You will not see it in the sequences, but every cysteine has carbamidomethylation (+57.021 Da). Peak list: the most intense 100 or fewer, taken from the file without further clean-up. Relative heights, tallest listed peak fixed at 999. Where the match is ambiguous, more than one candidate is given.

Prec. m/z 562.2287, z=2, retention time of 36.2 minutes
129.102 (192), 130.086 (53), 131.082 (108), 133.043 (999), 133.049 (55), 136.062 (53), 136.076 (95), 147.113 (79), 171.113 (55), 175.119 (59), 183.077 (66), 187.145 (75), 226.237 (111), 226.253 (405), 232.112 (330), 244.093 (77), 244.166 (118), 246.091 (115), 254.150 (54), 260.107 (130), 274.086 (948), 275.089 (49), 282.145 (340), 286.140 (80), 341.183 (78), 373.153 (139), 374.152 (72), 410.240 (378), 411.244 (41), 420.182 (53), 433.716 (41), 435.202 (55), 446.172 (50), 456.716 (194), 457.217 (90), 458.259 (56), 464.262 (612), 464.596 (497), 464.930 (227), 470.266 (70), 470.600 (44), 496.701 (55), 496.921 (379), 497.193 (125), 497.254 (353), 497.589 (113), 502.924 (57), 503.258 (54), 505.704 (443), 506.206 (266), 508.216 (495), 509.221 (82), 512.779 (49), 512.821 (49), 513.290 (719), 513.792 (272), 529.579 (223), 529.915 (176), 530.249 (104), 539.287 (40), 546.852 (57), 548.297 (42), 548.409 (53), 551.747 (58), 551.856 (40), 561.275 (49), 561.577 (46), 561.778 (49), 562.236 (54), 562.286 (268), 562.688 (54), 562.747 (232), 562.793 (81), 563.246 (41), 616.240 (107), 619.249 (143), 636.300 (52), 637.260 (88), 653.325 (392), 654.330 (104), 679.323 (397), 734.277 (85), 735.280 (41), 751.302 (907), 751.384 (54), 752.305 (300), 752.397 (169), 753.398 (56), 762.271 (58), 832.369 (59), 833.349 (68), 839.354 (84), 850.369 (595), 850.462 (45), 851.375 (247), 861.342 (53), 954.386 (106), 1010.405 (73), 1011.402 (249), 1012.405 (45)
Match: [Acetyl]-ACVNEPS[Phospho]PK [0.99]
Modifications: acetylation on the N-terminus and phosphorylation on S7
Formula: C43H71N12O19PS
Monoisotopic mass: 1122.4417 Da
Precursor error: +1.0 ppm
Matched intensity: 49%
Stretches of unproven order: P6-S7
Assigned peaks: 129.102: y1-H2O; 130.086: y1-NH3; 133.043: immonium C(cam); 147.113: y1; 244.166: y2; 246.091: a2; 274.086: b2; 275.089: b2 13C; 373.153: b3; 374.152: CVN internal; 410.240: y4-H3PO4; 411.244: y4-H3PO4 13C; 456.716: y8-H3PO4++; 457.217: y8-H3PO4++ 13C; 496.701: y8-H2O++; 497.193: y8-NH3++; 505.704: y8++; 506.206: y8++ 13C; 508.216: y4; 509.221: y4 13C; 539.287: y5-H3PO4; 616.240: b5; 619.249: y5-H2O; 637.260: y5; 653.325: y6-H3PO4; 654.330: y6-H3PO4 13C; 734.277: y6-NH3; 735.280: y6-NH3 13C; 751.302: y6; 752.305: y6 13C; 752.397: y7-H3PO4; 753.398: y7-H3PO4 13C; 833.349: y7-NH3; 850.369: y7; 851.375: y7 13C; 1010.405: y8

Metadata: Taxonomy: Arabidopsis thaliana. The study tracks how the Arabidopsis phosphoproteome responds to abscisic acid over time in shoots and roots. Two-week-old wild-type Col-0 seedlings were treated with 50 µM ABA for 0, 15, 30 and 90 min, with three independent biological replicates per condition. Recorded for this sample: strain: Col-0; genotype: wild type; material: shoot; treatment: abscisic acid (ABA); dose: 50 µM; time: 90 min; extract: phosphopeptide enrichment (HAMMOC). The protein sample was treated with trypsin for digestion. Measured on Q Exactive (HCD).